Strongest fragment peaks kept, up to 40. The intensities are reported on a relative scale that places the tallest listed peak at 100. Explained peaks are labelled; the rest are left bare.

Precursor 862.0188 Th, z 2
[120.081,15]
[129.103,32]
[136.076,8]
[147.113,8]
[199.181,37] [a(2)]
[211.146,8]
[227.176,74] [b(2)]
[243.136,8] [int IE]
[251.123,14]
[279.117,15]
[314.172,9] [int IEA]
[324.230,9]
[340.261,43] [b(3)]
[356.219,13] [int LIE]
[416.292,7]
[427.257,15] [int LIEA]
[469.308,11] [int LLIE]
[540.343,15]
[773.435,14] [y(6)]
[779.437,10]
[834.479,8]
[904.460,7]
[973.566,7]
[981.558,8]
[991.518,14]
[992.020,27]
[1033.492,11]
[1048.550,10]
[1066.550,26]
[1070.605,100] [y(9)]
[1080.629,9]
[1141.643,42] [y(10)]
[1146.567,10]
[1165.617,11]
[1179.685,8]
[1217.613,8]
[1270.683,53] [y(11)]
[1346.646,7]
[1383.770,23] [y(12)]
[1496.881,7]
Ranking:
#1 LLLIEAPTVWLLEGR	90%
Error: +8.7 ppm
Intensity explained: 58%
Bond coverage: 6 of 14
Protein's organism: Nitratidesulfovibrio vulgaris
Order taken from the database: P7-V9, W10-R15
Looks chimeric with: IPLLGQEMVVVKLDTDDDLAIVGTEAYEGVIK, charge 4, m/z 861.72; its peaks: y(1) 147.113, b(2) 211.146, b(3) 324.230, y(4) 416.292, y(7) 779.437, y(10) 1066.550, y(11) 1165.617, b(11) 1179.685

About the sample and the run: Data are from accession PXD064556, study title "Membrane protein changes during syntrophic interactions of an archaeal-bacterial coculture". The study covers Nitratidesulfovibrio vulgaris str. Hildenborough and Methanococcus maripaludis S2. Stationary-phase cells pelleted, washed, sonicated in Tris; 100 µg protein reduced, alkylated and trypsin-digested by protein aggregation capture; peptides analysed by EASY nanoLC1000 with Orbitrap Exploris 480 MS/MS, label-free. Sample conditions: material: whole cells; medium: CCMA medium, anaerobic, 37 °C; time: stationary phase. The digest was prepared with trypsin. Instrument: Orbitrap Exploris 480; fragmentation: HCD.